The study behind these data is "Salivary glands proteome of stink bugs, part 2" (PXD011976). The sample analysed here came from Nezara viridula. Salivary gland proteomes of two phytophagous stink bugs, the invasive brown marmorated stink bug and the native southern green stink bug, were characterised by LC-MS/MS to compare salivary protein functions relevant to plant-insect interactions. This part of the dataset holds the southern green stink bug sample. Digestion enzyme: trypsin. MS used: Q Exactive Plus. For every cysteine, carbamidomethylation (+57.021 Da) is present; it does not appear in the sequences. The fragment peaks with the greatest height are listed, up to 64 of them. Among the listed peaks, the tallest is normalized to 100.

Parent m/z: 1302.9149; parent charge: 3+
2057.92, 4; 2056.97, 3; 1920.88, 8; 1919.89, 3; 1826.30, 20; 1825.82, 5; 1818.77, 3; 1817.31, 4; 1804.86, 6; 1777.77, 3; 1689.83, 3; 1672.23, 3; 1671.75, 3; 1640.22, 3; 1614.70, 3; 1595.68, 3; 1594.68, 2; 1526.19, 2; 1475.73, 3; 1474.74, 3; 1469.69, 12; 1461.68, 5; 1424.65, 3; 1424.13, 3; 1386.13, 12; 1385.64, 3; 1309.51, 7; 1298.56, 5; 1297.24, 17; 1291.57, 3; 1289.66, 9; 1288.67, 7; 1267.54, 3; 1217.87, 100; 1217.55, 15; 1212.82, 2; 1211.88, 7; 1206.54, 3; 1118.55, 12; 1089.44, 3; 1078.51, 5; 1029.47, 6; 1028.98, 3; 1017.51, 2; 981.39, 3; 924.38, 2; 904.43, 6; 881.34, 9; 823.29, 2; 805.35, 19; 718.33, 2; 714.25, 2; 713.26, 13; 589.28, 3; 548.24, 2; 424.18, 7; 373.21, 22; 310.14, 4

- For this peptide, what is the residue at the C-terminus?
  Lysine (K)

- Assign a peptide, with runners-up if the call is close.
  {"QQPPDNCEPAPSEDSVVHDDNTWGITLVSESEPEK": "99%"}

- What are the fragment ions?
  310.14 [int PPD], 373.21 [y3], 424.18 [int PPDN], 548.24 [b5-H2O], 589.28 [y5], 713.26 [int PPDNCE], 718.33 [y6], 805.35 [y7], 823.29 [b7-NH3], 904.43 [y8], 1017.51 [y9], 1028.98 [y18++], 1078.51 [y19++], 1118.55 [y10], 1217.55 [y33+++], 1288.67 [y12], 1289.66 [y12 M+1], 1297.24 [prec-NH3+++], 1385.64 [y25++], 1469.69 [y27++], 1474.74 [y13], 1475.73 [y13 M+1], 1689.83 [y15], 1804.86 [y16], 1817.31 [y33-NH3++], 1825.82 [y33++], 1919.89 [y17], 2056.97 [y18]